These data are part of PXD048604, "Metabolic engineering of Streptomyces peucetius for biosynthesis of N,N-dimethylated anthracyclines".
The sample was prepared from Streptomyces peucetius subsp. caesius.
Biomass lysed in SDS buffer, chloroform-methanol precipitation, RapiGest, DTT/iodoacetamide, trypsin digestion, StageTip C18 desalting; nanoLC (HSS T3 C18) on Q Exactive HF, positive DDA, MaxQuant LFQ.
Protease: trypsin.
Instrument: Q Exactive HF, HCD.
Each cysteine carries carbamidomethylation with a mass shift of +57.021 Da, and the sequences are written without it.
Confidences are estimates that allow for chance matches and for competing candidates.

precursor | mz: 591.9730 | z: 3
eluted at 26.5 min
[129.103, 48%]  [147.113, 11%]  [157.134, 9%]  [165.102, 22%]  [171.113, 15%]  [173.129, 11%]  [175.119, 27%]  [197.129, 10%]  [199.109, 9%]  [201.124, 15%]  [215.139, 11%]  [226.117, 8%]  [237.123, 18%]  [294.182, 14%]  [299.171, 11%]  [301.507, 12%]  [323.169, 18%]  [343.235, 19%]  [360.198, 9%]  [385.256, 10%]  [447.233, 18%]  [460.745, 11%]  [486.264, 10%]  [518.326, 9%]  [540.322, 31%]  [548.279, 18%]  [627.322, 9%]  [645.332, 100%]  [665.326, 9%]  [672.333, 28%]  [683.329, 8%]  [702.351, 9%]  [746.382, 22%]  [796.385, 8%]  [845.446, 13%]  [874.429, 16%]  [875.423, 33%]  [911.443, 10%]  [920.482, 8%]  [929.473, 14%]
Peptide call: ELKDGGTVEVTPTSAGGR (near certain)
Mods: none
Monoisotopic mass: 1772.8905 Da
Organism: Streptomyces peucetius
Observed mass: 1772.897 Da
Order not fixed by the main ion series: E1-K3, G5-E9, A15-G17
Annotation: internal TP-CO (171.11) | internal TV-CO (173.13) | y1 (175.12) | internal TP (199.11) | internal TV (201.12) | a2 (215.14) | y7++ (323.17) | a3 (343.24) | y4 (360.20) | y5 (447.23) | b4 (486.26) | y6 (548.28) | y7-H2O (627.32) | y7 (645.33) | b7-H2O (683.33) | y15++ (702.35) | y8 (746.38) | y9 (845.45) | b9-H2O (911.44) | b9 (929.47)